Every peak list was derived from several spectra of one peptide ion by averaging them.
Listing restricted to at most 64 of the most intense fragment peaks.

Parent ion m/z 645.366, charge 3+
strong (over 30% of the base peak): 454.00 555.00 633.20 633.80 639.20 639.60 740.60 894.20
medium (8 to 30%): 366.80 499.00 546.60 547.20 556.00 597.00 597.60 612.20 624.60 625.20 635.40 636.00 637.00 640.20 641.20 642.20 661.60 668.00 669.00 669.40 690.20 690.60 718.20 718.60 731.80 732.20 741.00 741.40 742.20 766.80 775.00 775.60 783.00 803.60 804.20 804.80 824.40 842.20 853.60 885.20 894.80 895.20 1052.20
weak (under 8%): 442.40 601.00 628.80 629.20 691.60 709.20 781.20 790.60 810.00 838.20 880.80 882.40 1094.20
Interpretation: LNSAIIETPITLLTSGYK, firm
Modified residues: none; Bonds covered: 12 of 17; Residues whose order the peaks leave open: L1-A4, P9-I10, G16-Y17
Peak assignments: y3+ = 366.80, y4+ = 454.00, b5+ = 499.00, y10++ = 546.60, y5+ = 555.00, y5+ isotope = 556.00, y11++ = 597.60, b6+ = 612.20, b12++ = 633.80, prec-H2O+++ = 639.20, y12++ = 661.60, y6+ = 668.00, y6+ isotope = 669.00, b13++ = 690.20, y13-H2O++ = 709.20, y13++ = 718.20, b14-H2O++ = 731.80, b14++ = 740.60, y14++ = 775.00, y7+ = 781.20, b8+ = 842.20, y8+ = 882.40, b17++ = 894.20, b10+ = 1052.20

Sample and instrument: The sample under study is from Danio rerio. Tandem mass spectra were obtained by CID. MS2 resolution: low (0.5 m/z tolerance).